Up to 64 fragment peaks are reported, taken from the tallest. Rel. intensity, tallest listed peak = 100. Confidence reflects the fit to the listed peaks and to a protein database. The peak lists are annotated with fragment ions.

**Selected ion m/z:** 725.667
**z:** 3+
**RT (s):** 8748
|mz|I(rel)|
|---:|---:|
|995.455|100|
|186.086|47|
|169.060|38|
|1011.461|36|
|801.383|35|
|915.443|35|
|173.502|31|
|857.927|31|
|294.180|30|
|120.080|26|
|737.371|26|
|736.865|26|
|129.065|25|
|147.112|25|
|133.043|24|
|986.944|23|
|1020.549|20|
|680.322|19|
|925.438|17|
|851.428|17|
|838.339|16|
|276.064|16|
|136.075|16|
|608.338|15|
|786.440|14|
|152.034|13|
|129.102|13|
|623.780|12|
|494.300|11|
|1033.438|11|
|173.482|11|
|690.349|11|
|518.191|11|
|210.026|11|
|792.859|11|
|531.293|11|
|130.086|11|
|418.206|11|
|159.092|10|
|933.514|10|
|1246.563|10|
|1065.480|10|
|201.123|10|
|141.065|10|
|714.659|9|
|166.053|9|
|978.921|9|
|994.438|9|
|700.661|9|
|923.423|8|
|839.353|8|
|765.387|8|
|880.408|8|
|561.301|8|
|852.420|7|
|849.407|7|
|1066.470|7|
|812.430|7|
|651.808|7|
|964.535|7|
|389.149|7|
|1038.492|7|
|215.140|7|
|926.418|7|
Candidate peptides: no confident match

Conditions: Organism of origin: Mus musculus. Cleavage enzyme: trypsin. MS/MS on Orbitrap Fusion Lumos, fragmentation by HCD.